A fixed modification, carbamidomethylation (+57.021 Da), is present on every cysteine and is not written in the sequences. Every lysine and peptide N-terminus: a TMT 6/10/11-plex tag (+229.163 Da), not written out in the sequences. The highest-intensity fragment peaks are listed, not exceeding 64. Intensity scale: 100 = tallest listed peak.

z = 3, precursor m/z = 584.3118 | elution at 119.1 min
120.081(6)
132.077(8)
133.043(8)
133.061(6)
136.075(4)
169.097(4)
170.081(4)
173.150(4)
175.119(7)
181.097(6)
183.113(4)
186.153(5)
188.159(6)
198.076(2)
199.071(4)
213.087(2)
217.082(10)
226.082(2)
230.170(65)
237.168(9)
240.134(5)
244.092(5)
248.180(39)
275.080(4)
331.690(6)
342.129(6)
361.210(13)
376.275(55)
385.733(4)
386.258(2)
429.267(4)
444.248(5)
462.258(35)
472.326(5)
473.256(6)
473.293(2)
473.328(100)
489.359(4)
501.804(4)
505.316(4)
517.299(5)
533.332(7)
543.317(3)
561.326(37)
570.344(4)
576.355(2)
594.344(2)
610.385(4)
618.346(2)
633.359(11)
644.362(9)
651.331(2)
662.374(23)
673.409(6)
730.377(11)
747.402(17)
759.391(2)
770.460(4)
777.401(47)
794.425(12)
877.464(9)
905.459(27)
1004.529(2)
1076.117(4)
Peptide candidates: {"MTVTDQVNCPK": "99%"}
PTMs: only the fixed ones
Elemental formula: C68[13C]8H129N17[15N]2O23S2
Calculated mass: 1749.9159 Da
Mass error: -1.3 ppm
Explained intensity: 71%
Cleavages seen: 10 of 10
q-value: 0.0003
From protein: Apolipoprotein D (APOD, P05090)
Position in protein: 177-187
Species: Homo sapiens
Fragment ions: y1+ at 376.275, y2+ at 473.328, y2++ at 237.168, y3+ at 633.359, y4+ at 747.402, b1+ at 361.210, b2+ at 462.258, b3+ at 561.326, b4+ at 662.374, b5+ at 777.401, b6+ at 905.459, b7+ at 1004.529, y4-NH3+ at 730.377, b2-H2O+ at 444.248, b3-H2O+ at 543.317, b4-H2O+ at 644.362, b5-H2O+ at 759.391, a3+ at 533.332, a6+ at 877.464, int. TD-H2O at 199.071, int. TD at 217.082, int. DQ at 244.092, int. NC at 275.080, immonium C(cam) at 133.043, tag ion at 230.170

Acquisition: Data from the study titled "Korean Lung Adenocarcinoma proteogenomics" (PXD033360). Biological source: Homo sapiens. Protease: trypsin. Mass spectrometer Q Exactive, fragmentation HCD.